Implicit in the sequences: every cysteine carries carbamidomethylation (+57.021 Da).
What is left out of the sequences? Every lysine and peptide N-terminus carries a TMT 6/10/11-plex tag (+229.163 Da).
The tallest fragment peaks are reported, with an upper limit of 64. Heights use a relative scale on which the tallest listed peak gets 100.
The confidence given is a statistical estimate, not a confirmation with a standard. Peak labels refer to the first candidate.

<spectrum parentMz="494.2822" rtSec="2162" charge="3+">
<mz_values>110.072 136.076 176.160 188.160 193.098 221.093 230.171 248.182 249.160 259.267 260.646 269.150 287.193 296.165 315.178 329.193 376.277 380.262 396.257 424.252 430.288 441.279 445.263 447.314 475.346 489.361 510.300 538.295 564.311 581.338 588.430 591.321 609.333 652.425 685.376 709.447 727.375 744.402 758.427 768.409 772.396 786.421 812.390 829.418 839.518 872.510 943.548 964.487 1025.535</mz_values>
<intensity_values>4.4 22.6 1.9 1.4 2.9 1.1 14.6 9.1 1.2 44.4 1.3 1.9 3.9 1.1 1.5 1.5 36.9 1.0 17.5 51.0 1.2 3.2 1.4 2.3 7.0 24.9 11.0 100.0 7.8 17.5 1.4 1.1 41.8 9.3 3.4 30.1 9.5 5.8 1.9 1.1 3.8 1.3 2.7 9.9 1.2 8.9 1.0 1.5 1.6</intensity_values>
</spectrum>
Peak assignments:
376.277 y1 +K
489.361 y2 +L
652.425 y3 +Y
709.447 y4 +G
872.510 y5 +Y
943.548 y6 +A
287.193 b1 +G
424.252 b2 +H
538.295 b3 +N
609.333 b4 +A
772.396 b5 +Y
829.418 b6 +G
260.646 b3-H2O++
591.321 b4-H2O
296.165 b4-H2O++
812.390 b6-NH3
396.257 a2
510.300 a3
581.338 a4
744.402 a5
193.098 int(YG-CO)
221.093 int(YG)
110.072 Imm-H
136.076 Imm-Y
230.171 tag ion
Proposed peptide: GHNAYGYLK
ID confidence: confident, 99%
PTMs: only the fixed ones | Theoretical neutral mass: 1479.8240 Da | Precursor mass error: +0.5 ppm | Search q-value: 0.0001 | Taxon: Bacillus subtilis | Precursor neutral mass: 1479.825 Da | Residues whose order the peaks leave open: none

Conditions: The specimen is from Bacillus subtilis PY79. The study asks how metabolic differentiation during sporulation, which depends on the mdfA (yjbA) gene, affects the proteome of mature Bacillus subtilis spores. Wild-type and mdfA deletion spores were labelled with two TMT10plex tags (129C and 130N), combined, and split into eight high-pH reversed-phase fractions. Sample conditions: strain: PY79; material: mature spores; extract: high pH reversed-phase peptide fraction; fraction: 5. Proteins were proteolysed with trypsin. Spectra were acquired on Orbitrap Fusion.